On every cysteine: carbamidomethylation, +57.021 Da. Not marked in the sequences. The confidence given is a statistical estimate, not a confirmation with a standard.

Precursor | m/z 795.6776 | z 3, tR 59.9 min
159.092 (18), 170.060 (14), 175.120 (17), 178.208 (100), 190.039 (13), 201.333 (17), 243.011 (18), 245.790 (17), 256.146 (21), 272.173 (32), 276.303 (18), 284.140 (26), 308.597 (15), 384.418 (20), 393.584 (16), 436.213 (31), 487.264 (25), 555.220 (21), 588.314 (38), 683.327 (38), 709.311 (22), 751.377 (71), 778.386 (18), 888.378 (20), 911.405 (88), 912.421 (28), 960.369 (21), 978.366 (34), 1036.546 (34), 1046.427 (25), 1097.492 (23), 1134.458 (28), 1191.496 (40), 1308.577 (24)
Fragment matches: y1 +R at 175.120, y2 +P at 272.173, y4 +TN at 487.264, y5 +T at 588.314, y6 +Y at 751.377, y7 +C at 911.405, y8 +W at 1097.492, y11 +GGP at 1308.577, b8 at 978.366, b10 +VG at 1134.458, b11 +G at 1191.496, b8-H2O at 960.369, internal PW-CO at 256.146, internal PW at 284.140, imm(W) at 159.092
Sequence: YCRNPDGDVGGPWCYTTNPR
ID confidence: 99%
Not ruled out: -
Modified residues: only the fixed ones
Calculated monoisotopic mass: 2384.0062 Da
Precursor mass error: +2.0 ppm
Explained intensity: 51%
Termini: one end was not made by the enzyme
Order not shown by the fragments: Y1-D8, T17-N18

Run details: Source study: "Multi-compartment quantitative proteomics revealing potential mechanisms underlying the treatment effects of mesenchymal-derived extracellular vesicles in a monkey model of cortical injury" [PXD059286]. Derived from Macaca mulatta. Conditions of this sample: material: depleted plasma; health: cortical injury of primary motor cortex; time: 14 days after injury (before second infusion). Cleaved with trypsin. Acquisition: HCD on Orbitrap Fusion Lumos.